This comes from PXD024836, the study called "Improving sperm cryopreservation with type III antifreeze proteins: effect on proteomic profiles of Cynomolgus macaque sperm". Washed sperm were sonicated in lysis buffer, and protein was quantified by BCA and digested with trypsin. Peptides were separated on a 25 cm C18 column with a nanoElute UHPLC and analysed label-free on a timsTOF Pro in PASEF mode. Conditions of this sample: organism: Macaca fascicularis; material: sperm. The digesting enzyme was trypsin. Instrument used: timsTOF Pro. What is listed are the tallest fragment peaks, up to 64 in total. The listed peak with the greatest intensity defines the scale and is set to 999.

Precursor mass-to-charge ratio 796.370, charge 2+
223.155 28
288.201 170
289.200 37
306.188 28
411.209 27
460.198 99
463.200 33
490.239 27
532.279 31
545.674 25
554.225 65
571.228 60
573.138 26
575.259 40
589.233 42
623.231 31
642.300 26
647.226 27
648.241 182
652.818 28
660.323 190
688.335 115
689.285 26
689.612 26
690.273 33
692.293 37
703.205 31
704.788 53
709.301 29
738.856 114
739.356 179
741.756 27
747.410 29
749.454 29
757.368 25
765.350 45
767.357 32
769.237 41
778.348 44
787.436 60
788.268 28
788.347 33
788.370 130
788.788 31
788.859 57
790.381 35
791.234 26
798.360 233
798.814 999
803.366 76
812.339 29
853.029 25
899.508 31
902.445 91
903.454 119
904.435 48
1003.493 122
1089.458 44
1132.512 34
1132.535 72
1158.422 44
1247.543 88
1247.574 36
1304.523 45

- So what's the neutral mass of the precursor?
  Multiplying (m/z − 1.00728) by 2 gives a neutral mass of 1590.725 Da.

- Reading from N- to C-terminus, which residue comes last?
  It is arginine (R).

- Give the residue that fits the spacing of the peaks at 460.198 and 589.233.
  The match is glutamate (E): gap 129.035, residue mass 129.043.

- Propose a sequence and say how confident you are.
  {"DTKDETLEEQDIR": "99%"}

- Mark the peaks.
  288.201 y2; 460.198 b4; 571.228 b5-H2O; 589.233 b5; 660.323 y5; 688.335 y11++; 738.856 y12++; 739.356 y12++ 13C; 803.366 b7; 902.445 y7; 1003.493 y8; 1132.535 y9; 1247.574 y10; 1304.523 b11

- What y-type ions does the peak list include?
  y2, y5, y7, y8, y9, y10, y11 and y12.